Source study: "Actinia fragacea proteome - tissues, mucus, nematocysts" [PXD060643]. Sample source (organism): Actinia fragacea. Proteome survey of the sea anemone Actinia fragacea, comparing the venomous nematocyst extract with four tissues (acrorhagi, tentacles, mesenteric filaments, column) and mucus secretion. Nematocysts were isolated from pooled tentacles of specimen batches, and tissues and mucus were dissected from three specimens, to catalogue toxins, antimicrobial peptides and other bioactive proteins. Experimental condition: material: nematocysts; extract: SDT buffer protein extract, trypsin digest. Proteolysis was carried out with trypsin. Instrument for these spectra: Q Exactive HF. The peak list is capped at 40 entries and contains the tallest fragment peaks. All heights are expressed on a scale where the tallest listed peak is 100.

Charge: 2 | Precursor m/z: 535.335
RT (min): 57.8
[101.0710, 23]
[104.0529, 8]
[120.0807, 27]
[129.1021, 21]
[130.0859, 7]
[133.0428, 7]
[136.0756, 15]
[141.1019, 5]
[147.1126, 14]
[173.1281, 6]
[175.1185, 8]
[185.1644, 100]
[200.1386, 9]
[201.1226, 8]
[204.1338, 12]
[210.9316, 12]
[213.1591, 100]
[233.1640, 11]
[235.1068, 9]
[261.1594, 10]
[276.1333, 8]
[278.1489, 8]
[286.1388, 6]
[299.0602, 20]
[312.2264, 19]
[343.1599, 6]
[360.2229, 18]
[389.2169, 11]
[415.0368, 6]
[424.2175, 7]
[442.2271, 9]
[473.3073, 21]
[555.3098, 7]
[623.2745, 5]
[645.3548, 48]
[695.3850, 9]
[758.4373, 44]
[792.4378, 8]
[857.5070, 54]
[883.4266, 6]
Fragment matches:
147.1126  y1
204.1338  y2
360.2229  y4
473.3073  y5
645.3548  y7
758.4373  y8
857.5070  y9
213.1591  b2
312.2264  b3
129.1021  y1-18
130.0859  y1-17
185.1644  a2
286.1388  internal IGD
343.1599  internal GDLG
Possible sequences:
1) VLVIGDLGVGK 99%
PTMs: none | Monoisotopic mass: 1068.6543 Da | Cleavages seen: 7 of 10 | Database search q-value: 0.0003 | Protein: Ras-related protein Rab (LOC116290082, A0A6P8HJR0) | Precursor neutral mass: 1068.655 Da | Stretches of unproven order: V1-L2, G5-D6, G8-V9